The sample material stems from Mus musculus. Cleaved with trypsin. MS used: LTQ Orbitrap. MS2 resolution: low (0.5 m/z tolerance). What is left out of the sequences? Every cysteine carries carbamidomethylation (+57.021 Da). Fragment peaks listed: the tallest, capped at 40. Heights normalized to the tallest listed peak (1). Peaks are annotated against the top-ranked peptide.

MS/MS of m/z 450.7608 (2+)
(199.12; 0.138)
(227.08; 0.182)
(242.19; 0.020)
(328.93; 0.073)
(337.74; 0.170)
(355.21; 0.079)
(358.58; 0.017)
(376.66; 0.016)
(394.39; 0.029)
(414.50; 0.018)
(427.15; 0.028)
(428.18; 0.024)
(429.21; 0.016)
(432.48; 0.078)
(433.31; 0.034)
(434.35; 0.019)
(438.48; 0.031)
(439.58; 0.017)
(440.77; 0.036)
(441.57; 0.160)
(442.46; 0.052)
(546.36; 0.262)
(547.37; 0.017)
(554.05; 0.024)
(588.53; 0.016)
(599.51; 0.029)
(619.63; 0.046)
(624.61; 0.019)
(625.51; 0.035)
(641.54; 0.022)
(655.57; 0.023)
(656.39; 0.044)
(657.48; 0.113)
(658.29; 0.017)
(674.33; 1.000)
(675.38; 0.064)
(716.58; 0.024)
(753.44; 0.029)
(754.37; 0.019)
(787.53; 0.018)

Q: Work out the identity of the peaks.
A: 546.36 (y5), 674.33 (y6 +Q), 337.74 (y6^2), 227.08 (b2 +LI), 355.21 (b3 +Q), 656.39 (y6-H2O), 657.48 (y6-NH3), 199.12 (a2), 441.57 (parent-H2O^2), 547.37 (y5 13C), 658.29 (y6-NH3 13C), 675.38 (y6 13C)

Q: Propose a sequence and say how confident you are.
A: LIQGDNLK
ID confidence: confident
Could also be: n/a

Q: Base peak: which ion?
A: The m/z 674.33 peak is y6, meaning the last 6 residues (QGDNLK), charge 1+.